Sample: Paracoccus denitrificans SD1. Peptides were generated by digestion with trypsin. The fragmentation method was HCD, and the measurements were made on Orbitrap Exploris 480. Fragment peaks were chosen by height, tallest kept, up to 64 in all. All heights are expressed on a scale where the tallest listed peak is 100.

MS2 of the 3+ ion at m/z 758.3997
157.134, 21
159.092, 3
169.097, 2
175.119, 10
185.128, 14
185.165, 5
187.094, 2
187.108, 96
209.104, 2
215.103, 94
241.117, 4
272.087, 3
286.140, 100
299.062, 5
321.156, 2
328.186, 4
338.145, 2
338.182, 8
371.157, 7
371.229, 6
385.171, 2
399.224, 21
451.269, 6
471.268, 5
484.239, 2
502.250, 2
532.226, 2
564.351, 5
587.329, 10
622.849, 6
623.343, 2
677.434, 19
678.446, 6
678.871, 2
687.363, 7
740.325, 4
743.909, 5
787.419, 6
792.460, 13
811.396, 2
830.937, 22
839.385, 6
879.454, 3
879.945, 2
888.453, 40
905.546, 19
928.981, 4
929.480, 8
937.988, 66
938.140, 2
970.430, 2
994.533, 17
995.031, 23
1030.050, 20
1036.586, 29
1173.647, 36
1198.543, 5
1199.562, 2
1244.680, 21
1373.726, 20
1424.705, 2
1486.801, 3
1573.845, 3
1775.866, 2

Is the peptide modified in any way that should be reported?
Nope.

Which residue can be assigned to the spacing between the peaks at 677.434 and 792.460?
The distance between the peaks is 115.026, which fits the residue mass of aspartate (D), 115.027.

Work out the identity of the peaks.
157.134 int. AI-28, 175.119 y1, 185.128 int. AI, 187.108 a2, 209.104 int. AH, 215.103 b2, 286.140 b3, 321.156 y2-17, 328.186 int. IVD, 338.145 int. EAH, 338.182 y2, 371.229 a4, 399.224 b4, 451.269 y3, 564.351 y4, 587.329 y9^2+, 622.849 y10^2+, 677.434 y5, 687.363 y11^2+, 743.909 y12^2+, 787.419 y13^2+, 792.460 y6, 830.937 y14^2+, 879.454 y15-18^2+, 879.945 y15-17^2+, 888.453 y15^2+, 905.546 y7, 928.981 y16-18^2+, 929.480 y16-17^2+, 937.988 y16^2+, 994.533 y17^2+, 995.031 y17^2+ M+1, 1030.050 y18^2+, 1036.586 y8, 1173.647 y9, 1244.680 y10, 1373.726 y11, 1486.801 y12, 1573.845 y13

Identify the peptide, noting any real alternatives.
DVAIVDSSIEAHMLDLLIYR (confident, 99%)

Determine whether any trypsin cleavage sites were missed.
No, none.